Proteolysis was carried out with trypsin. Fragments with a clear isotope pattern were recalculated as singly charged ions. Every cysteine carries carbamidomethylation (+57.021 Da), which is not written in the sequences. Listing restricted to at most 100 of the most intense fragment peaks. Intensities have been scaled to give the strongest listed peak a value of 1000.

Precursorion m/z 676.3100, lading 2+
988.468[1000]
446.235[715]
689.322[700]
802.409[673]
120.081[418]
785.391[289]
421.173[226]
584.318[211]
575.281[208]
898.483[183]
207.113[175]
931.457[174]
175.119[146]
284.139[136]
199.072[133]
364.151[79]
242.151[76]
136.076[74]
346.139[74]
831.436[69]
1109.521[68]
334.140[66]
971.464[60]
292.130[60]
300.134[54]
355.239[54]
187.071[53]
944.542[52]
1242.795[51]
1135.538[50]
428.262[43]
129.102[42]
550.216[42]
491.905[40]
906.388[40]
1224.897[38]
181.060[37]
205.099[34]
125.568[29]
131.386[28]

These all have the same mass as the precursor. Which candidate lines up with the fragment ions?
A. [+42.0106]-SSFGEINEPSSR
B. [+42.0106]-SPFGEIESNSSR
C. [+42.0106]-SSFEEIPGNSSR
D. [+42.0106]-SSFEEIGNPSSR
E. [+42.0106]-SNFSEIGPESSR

Answer: A ([+42.0106]-SSFGEINEPSSR). Totals of matched b and y ions: 12 for A, 1 for B, 4 for C, 6 for D and 2 for E.

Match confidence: confident, 99%
Fragment matches: y1 = 175.119; y4 = 446.235; y5 = 575.281; y6 = 689.322; y7 = 802.409; y8 = 931.457; y9 = 988.468; y10 = 1135.538; b3 = 364.151; b4 = 421.173; b5 = 550.216; b8 = 906.388; y7-17 = 785.391; b2-18 = 199.072; b3-18 = 346.139; internal GE = 187.071; internal FG = 205.099; internal SFG = 292.130; internal FGE = 334.140; F immonium = 120.081